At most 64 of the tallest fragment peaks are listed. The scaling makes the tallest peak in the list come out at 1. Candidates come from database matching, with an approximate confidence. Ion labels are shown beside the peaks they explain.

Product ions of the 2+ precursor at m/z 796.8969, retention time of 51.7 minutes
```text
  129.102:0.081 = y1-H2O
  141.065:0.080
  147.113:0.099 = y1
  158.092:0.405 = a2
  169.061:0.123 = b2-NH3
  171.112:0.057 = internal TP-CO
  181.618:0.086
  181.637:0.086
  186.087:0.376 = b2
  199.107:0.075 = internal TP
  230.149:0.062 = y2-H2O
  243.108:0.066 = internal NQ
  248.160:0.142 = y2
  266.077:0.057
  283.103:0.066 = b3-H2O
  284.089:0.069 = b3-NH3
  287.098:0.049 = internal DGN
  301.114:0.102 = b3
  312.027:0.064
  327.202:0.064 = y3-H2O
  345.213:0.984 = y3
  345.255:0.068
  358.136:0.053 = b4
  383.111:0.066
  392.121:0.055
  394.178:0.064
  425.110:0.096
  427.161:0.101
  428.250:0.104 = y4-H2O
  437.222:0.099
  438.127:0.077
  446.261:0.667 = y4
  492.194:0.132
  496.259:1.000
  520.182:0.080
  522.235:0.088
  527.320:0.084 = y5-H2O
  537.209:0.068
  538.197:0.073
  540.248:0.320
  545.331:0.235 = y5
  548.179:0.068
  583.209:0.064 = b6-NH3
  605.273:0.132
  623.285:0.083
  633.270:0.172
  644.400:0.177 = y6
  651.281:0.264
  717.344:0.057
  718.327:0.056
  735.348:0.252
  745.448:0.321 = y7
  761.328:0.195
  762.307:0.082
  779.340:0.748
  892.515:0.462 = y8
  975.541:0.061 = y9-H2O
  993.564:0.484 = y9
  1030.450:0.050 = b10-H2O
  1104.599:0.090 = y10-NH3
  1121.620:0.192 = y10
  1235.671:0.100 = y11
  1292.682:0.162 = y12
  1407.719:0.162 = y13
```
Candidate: NADGNQTFTVVTPTK
P(correct): 0.99
Modifications: none | Elemental formula: C68H109N19O25 | Error: -3.1 ppm | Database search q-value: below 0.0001 | Order not fixed by the main ion series: N1-A2

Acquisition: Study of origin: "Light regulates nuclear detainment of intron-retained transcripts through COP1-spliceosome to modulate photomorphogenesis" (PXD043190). Species of origin: Arabidopsis thaliana. Digestion was done with trypsin. Run on Orbitrap Fusion, fragmented with HCD.